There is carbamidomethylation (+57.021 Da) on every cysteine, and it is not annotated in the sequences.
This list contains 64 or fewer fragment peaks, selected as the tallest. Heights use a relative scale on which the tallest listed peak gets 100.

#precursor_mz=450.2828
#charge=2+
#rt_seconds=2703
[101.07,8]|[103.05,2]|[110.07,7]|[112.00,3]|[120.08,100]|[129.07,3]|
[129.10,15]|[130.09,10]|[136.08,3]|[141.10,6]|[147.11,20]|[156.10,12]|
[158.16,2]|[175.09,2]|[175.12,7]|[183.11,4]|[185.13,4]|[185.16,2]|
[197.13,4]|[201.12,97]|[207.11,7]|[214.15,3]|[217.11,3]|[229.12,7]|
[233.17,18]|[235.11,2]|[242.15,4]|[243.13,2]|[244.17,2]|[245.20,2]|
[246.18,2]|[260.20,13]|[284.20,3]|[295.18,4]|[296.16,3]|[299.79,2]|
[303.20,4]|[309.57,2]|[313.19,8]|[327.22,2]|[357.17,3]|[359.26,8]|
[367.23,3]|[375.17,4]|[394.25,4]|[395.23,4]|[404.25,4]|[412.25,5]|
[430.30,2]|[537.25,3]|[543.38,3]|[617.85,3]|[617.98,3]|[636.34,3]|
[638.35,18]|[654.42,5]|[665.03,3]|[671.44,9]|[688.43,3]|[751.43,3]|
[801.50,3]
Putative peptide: DIQIAVIK
P(correct): 99%
Alternatives: none found
Molecular formula: C41H74N10O12
Theoretical neutral mass: 898.5488 Da
Matched intensity: 43%
Bonds covered: 6 of 7
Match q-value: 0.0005
Source protein: TPR protein (TPE_1563, S6A082)
Matched peaks: {"101.07": "imm. Q", "129.10": "y1-H2O", "130.09": "y1-NH3", "147.11": "y1", "201.12": "a2", "229.12": "b2", "260.20": "y2", "284.20": "IAV internal", "313.19": "QIA internal", "357.17": "b3", "359.26": "y3", "412.25": "QIAV internal", "430.30": "y4", "543.38": "y5", "654.42": "y6-NH3", "671.44": "y6"}

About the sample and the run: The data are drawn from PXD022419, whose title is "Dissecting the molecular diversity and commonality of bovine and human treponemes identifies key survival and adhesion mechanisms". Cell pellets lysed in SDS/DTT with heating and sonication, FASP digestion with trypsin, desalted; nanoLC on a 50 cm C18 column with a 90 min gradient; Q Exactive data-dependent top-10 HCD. Sample details: organism: Treponema pedis; material: cell pellet. For digestion, trypsin was used. The mass spectrometer was Q Exactive.